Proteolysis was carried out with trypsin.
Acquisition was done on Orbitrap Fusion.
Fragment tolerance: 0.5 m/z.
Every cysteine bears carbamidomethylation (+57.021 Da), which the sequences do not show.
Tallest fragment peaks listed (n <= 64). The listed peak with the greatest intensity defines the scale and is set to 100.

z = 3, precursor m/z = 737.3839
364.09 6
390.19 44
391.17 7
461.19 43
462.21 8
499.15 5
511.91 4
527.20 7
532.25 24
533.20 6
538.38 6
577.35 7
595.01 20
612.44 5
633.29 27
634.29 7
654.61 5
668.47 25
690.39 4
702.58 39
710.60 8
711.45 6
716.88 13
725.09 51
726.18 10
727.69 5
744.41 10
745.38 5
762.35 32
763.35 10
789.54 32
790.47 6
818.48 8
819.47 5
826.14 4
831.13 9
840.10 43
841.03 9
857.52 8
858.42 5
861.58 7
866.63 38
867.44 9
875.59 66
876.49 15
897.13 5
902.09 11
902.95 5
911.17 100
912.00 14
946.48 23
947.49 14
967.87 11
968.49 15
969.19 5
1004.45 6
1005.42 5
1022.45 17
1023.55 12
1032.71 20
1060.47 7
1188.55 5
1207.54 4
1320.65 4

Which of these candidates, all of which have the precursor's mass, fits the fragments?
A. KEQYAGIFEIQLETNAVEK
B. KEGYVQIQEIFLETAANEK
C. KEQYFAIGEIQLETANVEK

KEGYVQIQEIFLETAANEK, candidate B. Compare the matched b and y ions: 7 for A, 22 for B and 8 for C.

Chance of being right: 99%
Interpreted peaks: 390.19 -> y3 +NEK, 461.19 -> y4 +A, 532.25 -> y5 +A, 633.29 -> y6 +T, 762.35 -> y7 +E, 1022.45 -> y9 +FL, 511.91 -> y9(2+), 577.35 -> b5, 818.48 -> b7 +QI, 946.48 -> b8 +Q, 538.38 -> b9(2+) +E, 1188.55 -> b10 +I, 595.01 -> b10(2+), 668.47 -> b11(2+) +F, 725.09 -> b12(2+) +L, 789.54 -> b13(2+) +E, 840.10 -> b14(2+) +T, 875.59 -> b15(2+) +A, 911.17 -> b16(2+) +A, 857.52 -> y8-H2O, 1004.45 -> y9-H2O, 831.13 -> b14-H2O(2+), 902.09 -> b16-H2O(2+), 744.41 -> y13-H2O(2+) or y7-H2O, 866.63 -> b15-H2O(2+) or y15(2+), 967.87 -> b17(2+) or y17-H2O(2+), 1032.71 -> b18(2+) or y18-H2O(2+), 391.17 -> y3 isotope, 462.21 -> y4 isotope, 533.20 -> y5 isotope, 634.29 -> y6 isotope, 763.35 -> y7 isotope, 819.47 -> b7 isotope, 947.49 -> b8 isotope, 1023.55 -> y9 isotope